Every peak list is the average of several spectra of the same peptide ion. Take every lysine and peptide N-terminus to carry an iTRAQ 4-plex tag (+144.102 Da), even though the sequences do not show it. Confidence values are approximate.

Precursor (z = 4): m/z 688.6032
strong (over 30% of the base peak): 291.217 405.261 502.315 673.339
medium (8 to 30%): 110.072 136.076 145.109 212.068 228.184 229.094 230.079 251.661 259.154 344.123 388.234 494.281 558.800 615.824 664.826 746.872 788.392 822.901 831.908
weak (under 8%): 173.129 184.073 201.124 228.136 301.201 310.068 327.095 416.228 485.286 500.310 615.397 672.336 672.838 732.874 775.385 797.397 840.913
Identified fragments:
- 502.315: y3+
- 673.339: b9++
- 291.217: y1+
- 405.261: y2+
- 251.661: y3++
- 494.281: b6++
- 145.109: whole tag
- 746.872: b10++
- 788.392: b11-H2O++
- 831.908: b12-H2O++
- 229.094: internal-NN
- 344.123: internal-NND
- 388.234: y2-NH3+
- 259.154: b1+
- 615.824: b8++
- 230.079: internal-ND
- 664.826: b9-NH3++
- 558.800: b7++
- 173.129: internal-SI-CO
- 840.913: b12++
- 797.397: b11++
- 228.136: internal-IN
- 201.124: internal-SI
- 615.397: y4+
- 485.286: y3-NH3+
Possible identities:
1. NINKNDENDFTSINNDIPNK 0.99
Mods: only the fixed ones | Chemical formula: C108[13C]9H187N32[15N]3O41 | Calculated monoisotopic mass: 2750.3837 Da | Explained intensity: 81% | Cleavages seen: 12 of 19 | Stretches of unproven order: I2-D6, I13-D16

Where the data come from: The analysed material came from Plasmodium falciparum. Fragmented by HCD.